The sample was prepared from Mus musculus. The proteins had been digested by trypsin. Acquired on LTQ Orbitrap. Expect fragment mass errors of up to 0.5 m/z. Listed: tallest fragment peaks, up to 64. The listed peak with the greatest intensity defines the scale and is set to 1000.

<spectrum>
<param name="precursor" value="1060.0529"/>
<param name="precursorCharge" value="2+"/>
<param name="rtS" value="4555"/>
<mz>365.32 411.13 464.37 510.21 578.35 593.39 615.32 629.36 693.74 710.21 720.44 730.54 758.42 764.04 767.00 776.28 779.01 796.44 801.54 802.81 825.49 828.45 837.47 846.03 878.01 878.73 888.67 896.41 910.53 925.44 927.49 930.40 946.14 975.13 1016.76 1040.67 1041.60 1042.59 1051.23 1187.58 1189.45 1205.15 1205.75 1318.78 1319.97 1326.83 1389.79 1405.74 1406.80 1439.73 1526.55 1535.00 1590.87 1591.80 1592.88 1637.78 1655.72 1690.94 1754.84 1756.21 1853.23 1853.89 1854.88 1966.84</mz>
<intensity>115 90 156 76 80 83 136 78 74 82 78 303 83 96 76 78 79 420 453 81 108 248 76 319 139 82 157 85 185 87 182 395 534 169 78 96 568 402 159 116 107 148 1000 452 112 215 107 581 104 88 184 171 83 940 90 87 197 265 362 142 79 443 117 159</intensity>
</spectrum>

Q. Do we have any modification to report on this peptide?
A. Yes, the peptide bears a heavy SILAC label on K19.

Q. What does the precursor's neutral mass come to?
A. (m/z − 1.00728) × 2 = 2118.091 Da.

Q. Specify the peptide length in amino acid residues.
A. It has 19 residues.

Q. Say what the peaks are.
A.
y3	365.32
y4	464.37
y5	593.39
y6	730.54
y7	801.54
y8	930.40
y10	1205.75
y11	1318.78
y12	1405.74
y13	1535.00
y14	1591.80
y14²⁺	796.44
y15	1690.94
y15²⁺	846.03
y16²⁺	910.53
y17²⁺	946.14
b11	1189.45
b13	1389.79
b14	1526.55
b14²⁺	764.04
b15	1655.72
b15²⁺	828.45
b16	1754.84
b16²⁺	878.01
b17	1853.89
b17²⁺	927.49
b18	1966.84
y9-H2O	1040.67
y9-NH3	1041.60
y10-H2O	1187.58
b4-H2O	411.13
b5-H2O	510.21
b9-H2O	896.41
b15-H2O	1637.78
prec-H2O²⁺	1051.23
y9-NH3 M+1	1042.59
y11 M+1	1319.97
y12 M+1	1406.80
y14 M+1	1592.88
b17 M+1	1854.88

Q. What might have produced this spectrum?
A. VEAEVGESLFQEAHEVVLK(+6.02)
Probability correct: 0.99

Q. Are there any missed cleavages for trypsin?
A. Count: 0.